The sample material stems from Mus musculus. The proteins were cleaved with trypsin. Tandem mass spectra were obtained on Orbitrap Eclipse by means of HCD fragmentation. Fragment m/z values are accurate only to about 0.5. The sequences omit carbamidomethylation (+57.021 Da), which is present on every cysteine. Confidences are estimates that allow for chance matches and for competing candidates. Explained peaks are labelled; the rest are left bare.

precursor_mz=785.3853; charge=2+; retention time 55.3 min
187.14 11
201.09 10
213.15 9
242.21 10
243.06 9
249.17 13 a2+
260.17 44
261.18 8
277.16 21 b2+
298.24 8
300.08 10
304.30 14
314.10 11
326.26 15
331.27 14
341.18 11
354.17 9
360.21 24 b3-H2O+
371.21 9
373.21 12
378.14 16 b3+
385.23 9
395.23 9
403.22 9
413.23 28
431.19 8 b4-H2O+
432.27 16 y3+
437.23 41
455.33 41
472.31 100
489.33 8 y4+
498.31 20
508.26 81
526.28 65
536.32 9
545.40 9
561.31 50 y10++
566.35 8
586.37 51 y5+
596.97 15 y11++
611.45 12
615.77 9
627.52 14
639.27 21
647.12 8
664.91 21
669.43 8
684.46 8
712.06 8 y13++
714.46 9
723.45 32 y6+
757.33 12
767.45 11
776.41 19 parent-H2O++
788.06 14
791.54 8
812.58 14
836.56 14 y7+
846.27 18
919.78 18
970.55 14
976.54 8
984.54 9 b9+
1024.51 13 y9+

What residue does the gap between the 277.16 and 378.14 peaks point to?
Observed 100.98, residue mass 101.05, matched to threonine (T).

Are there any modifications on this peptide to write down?
Modifications to report: none.

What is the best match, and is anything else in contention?
FETAPGMIHPGAWR (confidence 0.99)

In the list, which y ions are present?
y3, y4, y5, y6, y7, y9, y10, y11 and y13.

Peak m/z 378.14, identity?
m/z 378.14, ion b3+, the first 3 residues (FET), charge 1+.

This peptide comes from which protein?
Isoform 5 of Ubiquitin-associated protein 2-like (Ubap2l, Q80X50-5), residues 250 to 263.

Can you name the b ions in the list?
b2, b3 and b9.